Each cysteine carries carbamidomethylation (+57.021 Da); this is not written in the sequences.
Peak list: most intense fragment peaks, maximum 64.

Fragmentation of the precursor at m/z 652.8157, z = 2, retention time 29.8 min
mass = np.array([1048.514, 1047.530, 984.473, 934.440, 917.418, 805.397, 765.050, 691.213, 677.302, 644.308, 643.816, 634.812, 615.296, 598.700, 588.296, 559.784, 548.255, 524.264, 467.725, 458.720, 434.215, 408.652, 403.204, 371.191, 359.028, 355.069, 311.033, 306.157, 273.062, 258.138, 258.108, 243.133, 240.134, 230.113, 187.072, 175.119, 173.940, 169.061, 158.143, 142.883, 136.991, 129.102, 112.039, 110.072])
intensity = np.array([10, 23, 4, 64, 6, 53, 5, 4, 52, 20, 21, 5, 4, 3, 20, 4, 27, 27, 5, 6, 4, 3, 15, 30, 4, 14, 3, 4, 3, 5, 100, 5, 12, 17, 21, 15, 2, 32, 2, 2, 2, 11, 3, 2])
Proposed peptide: (ac)-SGALEKENQMR [0.99]
Elemental formula: C52H89N17O20S; Theoretical neutral mass: 1303.6190 Da; Mass error: -1.7 ppm; Intensity explained: 85%; Protein: Heme oxygenase 2 (HMOX2, P30519); Taxon: Homo sapiens; Order not shown by the fragments: none
Fragment annotation: {"y1": 175.119, "y2": 306.157, "y3": 434.215, "y4": 548.255, "y5": 677.302, "y6": 805.397, "y6^2": 403.204, "y7": 934.440, "y7^2": 467.725, "y8": 1047.530, "y8^2": 524.264, "y9^2": 559.784, "y10^2": 588.296, "b2": 187.072, "b3": 258.108, "b4": 371.191, "y7-NH3": 917.418, "y7-H2O^2": 458.720, "b2-H2O": 169.061, "a3": 230.113, "parent-H2O^2": 643.816, "parent-NH3^2": 644.308, "internal LE": 243.133}

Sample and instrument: The sample originates from Homo sapiens. Ion dissociation was performed by HCD.